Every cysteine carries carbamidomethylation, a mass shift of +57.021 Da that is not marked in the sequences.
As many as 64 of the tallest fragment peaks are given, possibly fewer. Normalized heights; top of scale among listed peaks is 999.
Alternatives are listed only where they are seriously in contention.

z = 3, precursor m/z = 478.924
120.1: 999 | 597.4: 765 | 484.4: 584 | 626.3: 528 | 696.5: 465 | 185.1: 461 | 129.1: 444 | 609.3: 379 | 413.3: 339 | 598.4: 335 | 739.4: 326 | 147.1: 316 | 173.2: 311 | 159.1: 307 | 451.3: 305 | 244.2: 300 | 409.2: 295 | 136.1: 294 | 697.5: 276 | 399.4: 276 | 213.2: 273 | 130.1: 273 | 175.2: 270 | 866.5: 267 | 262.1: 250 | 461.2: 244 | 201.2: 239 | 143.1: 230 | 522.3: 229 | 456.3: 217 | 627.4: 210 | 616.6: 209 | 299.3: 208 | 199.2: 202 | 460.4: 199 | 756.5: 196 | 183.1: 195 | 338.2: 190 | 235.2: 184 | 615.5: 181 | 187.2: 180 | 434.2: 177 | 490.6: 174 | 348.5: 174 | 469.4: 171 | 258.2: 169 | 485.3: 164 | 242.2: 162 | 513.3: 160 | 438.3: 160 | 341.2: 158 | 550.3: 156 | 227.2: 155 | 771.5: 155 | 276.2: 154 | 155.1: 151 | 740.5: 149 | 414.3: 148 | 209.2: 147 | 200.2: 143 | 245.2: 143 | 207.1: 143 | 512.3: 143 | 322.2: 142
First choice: DPDGALGLVIAHEK (very high)
PTMs: none; Chemical formula: C63H103N17O21; Calculated mass: 1433.7514 Da; Backbone bonds with an ion: 10 of 13; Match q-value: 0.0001; Protein: PDZ domain-containing protein (A0A913X8C2); Protein's organism: Exaiptasia diaphana
Ion assignments:
y5: 597.4
y4: 484.4
b7: 626.3
y6: 696.5
a2: 185.1
y1-18: 129.1
y3: 413.3
y5 13C: 598.4
b8: 739.4
y1: 147.1
y6 13C: 697.5
b2: 213.2
y8: 866.5
b5: 456.3
b7 13C: 627.4
y5(2+): 299.3
y9(2+): 490.6
y2-18: 258.2
y4 13C: 485.3
y2: 276.2
b8 13C: 740.5
y3(2+): 207.1

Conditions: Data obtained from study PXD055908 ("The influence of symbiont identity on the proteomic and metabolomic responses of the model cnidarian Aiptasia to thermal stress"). The material is from Exaiptasia diaphana. Experimental condition: material: host tissue fraction (symbionts removed). Digestion protease: trypsin. Run on Orbitrap Fusion Lumos, fragmented with HCD. MS2 resolution: low (0.5 m/z tolerance).